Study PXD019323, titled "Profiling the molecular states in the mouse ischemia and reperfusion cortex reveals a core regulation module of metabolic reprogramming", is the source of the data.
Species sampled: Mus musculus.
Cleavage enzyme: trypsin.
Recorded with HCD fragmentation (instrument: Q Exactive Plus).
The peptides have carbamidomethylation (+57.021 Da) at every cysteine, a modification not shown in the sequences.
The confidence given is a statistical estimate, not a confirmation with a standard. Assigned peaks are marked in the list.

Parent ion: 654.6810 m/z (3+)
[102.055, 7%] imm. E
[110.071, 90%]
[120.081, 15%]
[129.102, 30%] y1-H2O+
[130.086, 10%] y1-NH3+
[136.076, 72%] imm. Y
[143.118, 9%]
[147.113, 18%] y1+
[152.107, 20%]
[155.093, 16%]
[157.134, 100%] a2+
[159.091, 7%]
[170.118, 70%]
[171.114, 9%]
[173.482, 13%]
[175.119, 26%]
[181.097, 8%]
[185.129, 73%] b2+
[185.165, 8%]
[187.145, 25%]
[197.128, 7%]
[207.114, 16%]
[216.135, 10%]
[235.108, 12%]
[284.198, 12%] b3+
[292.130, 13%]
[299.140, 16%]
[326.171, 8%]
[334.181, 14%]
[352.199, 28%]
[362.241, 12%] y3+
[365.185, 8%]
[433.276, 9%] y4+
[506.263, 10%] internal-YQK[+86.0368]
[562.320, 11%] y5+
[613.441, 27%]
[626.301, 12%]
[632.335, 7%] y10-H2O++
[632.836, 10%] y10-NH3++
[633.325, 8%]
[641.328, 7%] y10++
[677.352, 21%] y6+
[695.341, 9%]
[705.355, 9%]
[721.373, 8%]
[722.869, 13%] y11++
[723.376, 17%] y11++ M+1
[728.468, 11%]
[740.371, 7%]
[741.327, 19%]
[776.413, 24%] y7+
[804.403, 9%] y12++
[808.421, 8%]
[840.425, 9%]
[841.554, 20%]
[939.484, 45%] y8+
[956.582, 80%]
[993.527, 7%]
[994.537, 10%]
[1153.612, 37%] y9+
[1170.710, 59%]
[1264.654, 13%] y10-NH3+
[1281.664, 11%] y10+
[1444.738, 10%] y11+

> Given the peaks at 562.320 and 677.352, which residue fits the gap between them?
Between the peaks lies a gap of 115.032, matching aspartate (D), for which the residue mass is 115.027.

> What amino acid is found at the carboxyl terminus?
Lysine, i.e. K.

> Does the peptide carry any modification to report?
Yes. Present: hydroxyisobutyrylation on K8.

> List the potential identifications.
ALVAYYQK[+86.0368]YVDEASKK (0.90)

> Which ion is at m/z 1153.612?
At m/z 1153.612: y9+, corresponding to the last 9 residues (KYVDEASKK), charge 1+.

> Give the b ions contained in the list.
b2 and b3.

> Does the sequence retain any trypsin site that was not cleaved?
It contains 1, located after K15.